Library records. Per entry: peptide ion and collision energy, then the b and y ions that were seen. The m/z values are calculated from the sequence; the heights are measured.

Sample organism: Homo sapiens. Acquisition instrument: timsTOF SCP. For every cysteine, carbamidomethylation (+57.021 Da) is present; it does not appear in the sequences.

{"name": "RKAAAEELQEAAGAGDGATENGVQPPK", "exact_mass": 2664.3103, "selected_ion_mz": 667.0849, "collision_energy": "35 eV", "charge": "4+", "mass_to_charge": [314.182,341.218,427.278,434.730,599.315,627.357,634.833,699.336,727.373,739.410,848.916,868.452,869.484], "rel": [6807,6890,5547,10000,9326,5293,7983,3110,8237,4790,8906,6724,6221], "ion": ["b_6++","y_3","b_4","y_8++","b_11++","b_6","b_12++","y_15++","b_15++","y_7","b_18++","y_8","b_8"]}

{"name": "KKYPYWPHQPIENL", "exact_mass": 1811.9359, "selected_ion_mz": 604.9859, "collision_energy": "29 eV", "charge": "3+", "mass_to_charge": [420.261,433.732,517.313,550.787,585.324,614.817,663.343,680.377,719.885,784.406,841.428,842.928,866.456,947.495,1100.568,1133.574,1228.626], "rel": [4226,4690,3196,6494,3557,7783,5620,2681,7061,6133,5464,10000,2371,2629,1753,2886,4021], "ion": ["b_3","b_6++","b_4","b_8++","y_5","b_9++","b_10++","b_5","b_11++","b_12++","b_13++","y_13++","b_6","y_8","b_8","y_9","b_9"]}

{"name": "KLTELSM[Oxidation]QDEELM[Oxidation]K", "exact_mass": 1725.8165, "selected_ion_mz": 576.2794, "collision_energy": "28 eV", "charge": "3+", "mass_to_charge": [242.186,293.184,294.148,336.700,407.232,472.277,474.247,528.223,536.275,571.739,585.361,596.282,665.317,672.393,717.345,780.344,819.428,908.403,947.487,1062.514,1142.470], "rel": [7583,6445,7246,7515,5972,1477,6177,7383,6577,7515,6777,7583,7246,10000,7114,3757,5972,7183,5972,4094,2954], "ion": ["b_2","b_5++","y_2","b_6++","y_3","b_4","b_8++","y_8++","y_4","y_9++","b_5","b_10++","y_5","b_6","b_12++","y_6","b_7","y_7","b_8","b_9","y_9"]}

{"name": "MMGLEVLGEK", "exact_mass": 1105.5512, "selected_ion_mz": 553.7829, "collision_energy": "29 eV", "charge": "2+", "mass_to_charge": [263.088,320.110,333.177,446.261,545.329,562.236,674.372,787.456,844.477,960.453,975.518], "rel": [4858,6196,6406,10000,3872,8379,5845,4297,7183,4858,3450], "ion": ["b_2","b_3","y_3","y_4","y_5","b_5","y_6","y_7","y_8","b_9","y_9"]}

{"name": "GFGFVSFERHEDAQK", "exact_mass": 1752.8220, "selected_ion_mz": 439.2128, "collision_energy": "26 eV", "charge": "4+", "mass_to_charge": [205.097,275.171,346.208,442.223,461.235,506.744,580.278,623.794,647.304,673.328,727.337,804.365,1012.481], "rel": [8632,10000,7809,4796,4384,5619,6027,7809,9455,8150,4932,2946,3769], "ion": ["b_2","y_2","y_3","y_7++","y_4","y_8++","y_9++","y_10++","b_11++","y_11++","y_6","b_14++","y_8"]}

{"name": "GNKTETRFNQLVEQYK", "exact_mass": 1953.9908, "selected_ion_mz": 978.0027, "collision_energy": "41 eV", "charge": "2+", "mass_to_charge": [438.235,567.277,631.305,666.346,779.430,934.474], "rel": [8281,6162,5151,3535,6870,10000], "ion": ["y_3","y_4","b_6","y_5","y_6","b_8"]}

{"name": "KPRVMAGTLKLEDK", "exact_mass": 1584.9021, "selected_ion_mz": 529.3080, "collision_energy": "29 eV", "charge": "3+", "mass_to_charge": [504.266,553.300,632.361,720.406,729.411,745.445,841.471,846.493,903.515,954.555], "rel": [8271,6924,5771,10000,6636,2404,5000,6440,5771,8174], "ion": ["y_4","y_10++","y_5","b_13++","y_13++","y_6","b_8","y_7","y_8","b_9"]}

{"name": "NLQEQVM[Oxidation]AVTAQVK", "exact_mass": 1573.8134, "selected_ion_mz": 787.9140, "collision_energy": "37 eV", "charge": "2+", "mass_to_charge": [356.193,374.240,445.277,485.235,546.325,613.294,645.393,712.362,716.430,859.398,863.466,930.435,962.534,1029.503,1219.635], "rel": [7046,3711,4844,8931,10000,5474,5029,5220,2893,5156,3396,5347,1636,2264,2139], "ion": ["b_3","y_3","y_4","b_4","y_5","b_5","y_6","b_6","y_7","b_7","y_8","b_8","y_9","b_9","y_11"]}

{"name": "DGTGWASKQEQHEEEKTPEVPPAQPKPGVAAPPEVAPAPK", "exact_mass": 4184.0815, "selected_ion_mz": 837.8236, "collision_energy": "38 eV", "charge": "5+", "mass_to_charge": [412.255,453.258,517.204,588.241,711.404,808.456,905.509,960.041], "rel": [2361,10000,2856,559,6274,5464,2484,4783], "ion": ["y_4","y_9++","b_5","b_6","y_7","y_8","y_9","y_20++"]}

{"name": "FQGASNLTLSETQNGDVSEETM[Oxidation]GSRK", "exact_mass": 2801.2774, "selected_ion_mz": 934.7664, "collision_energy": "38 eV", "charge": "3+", "mass_to_charge": [276.134,333.156,404.193,491.225,570.272,605.268,718.352,932.484,935.908,992.450,1042.974,1156.537,1200.053,1264.083], "rel": [5669,6133,5601,6865,5732,3867,10000,7866,5864,4666,4199,5669,5601,3267], "ion": ["b_2","b_3","b_4","b_5","y_10++","b_6","b_7","b_9","y_17++","y_18++","y_19++","y_21++","y_22++","y_24++"]}

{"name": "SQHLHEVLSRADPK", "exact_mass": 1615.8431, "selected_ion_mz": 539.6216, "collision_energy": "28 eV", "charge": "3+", "mass_to_charge": [244.166,302.154,353.157,466.241,629.836,632.854,673.363,687.350,786.447,831.411], "rel": [9248,9585,10000,7168,750,6831,7417,7251,6831,7002], "ion": ["y_2","b_5++","b_3","b_4","b_11++","y_11++","y_6","b_12++","y_7","b_7"]}

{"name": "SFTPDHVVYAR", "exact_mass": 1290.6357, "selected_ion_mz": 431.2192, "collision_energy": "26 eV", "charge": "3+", "mass_to_charge": [123.582,235.108,336.155,372.711,409.219,430.225,478.751,508.288,529.275,548.235,607.356,744.415,859.442,956.495], "rel": [423,3804,4602,7510,6523,6431,10000,9858,4695,423,6387,3005,2253,3567], "ion": ["y_2++","b_2","b_3","y_6++","y_3","y_7++","y_8++","y_4","y_9++","b_5","y_5","y_6","y_7","y_8"]}